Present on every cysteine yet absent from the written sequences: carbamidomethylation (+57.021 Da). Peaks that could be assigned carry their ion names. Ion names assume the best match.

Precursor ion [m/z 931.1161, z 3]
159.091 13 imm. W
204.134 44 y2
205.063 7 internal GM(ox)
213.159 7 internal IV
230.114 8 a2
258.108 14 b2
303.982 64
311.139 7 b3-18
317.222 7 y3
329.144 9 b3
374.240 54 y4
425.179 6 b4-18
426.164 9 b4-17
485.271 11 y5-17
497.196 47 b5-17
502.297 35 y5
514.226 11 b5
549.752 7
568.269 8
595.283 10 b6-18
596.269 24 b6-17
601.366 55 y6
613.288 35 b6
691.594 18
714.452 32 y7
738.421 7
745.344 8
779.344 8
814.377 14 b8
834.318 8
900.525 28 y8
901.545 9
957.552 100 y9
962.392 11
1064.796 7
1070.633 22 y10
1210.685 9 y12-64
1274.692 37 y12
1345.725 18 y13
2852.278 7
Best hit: QEANAVSNSNTSDQAGM(ox)IGWIVQGLGK
Est. probability: 0.99
PTMs: oxidation on M17 | Calculated monoisotopic mass: 2790.3243 Da | Error: +0.8 ppm | Share of listed intensity explained: 80% | Bonds covered: 16 of 26 | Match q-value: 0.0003 | Protein: Uncharacterized protein cngb1a isoform X1 (cngb1a, A0A8M3AS70) | Residues: 89-115 | Species: Danio rerio | Precursor neutral mass: 2790.326 Da

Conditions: The sample comes from Danio rerio. The sample: material: photoreceptor outer segments (retina); genotype: wild type sibling; time: adult, 5 months; extract: sucrose gradient enriched outer segments. The protein sample was treated with trypsin for digestion. Instrument used: Q Exactive HF. Fragmentation used: HCD.